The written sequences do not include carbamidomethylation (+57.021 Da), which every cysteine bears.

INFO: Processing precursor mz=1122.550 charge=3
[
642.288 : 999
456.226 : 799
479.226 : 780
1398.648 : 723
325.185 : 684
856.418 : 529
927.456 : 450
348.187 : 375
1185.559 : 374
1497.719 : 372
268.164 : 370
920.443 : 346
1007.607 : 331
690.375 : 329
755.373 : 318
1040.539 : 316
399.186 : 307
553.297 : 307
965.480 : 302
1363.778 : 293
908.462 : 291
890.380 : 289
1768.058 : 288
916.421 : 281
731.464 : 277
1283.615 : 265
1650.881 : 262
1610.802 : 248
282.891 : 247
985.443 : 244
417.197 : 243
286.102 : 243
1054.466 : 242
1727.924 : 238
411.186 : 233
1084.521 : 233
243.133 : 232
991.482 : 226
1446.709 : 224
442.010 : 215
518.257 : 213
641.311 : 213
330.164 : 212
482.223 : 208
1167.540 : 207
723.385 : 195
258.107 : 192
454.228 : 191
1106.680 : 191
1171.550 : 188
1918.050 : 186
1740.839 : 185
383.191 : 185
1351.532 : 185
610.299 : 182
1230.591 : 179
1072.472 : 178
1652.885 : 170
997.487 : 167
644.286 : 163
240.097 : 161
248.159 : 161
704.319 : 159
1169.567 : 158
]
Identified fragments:
268.164	int PAV
325.185	int PAVG
330.164	int SEL
348.187	y3+
399.186	b4-H2O+
417.197	b4+
479.226	y4+
553.297	int PAVGVE
641.311	b6-H2O+
642.288	y5+
755.373	y6+
856.418	y7+
916.421	b8+
927.456	y8+
985.443	b9-H2O+
1040.539	y9+
1072.472	b10-H2O+
1185.559	b11-H2O+
1283.615	y11+
1398.648	y12+
1497.719	y13+
1610.802	y14+
Leading candidate: TVSELEQESSLPAVGVELVDNELATLYMNSK (90%)
Modified residues: none; Monoisotopic mass: 3364.6596 Da; Share of listed intensity explained: 47%; Backbone bonds with an ion: 13 of 30; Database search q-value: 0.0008; Measured neutral mass: 3364.628 Da

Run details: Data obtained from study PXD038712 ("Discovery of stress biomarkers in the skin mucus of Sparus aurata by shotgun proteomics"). Source organism: Sparus aurata. Sample details: material: skin mucus; treatment: hypoxia. The peptides result from digestion with trypsin. Instrument | Q Exactive.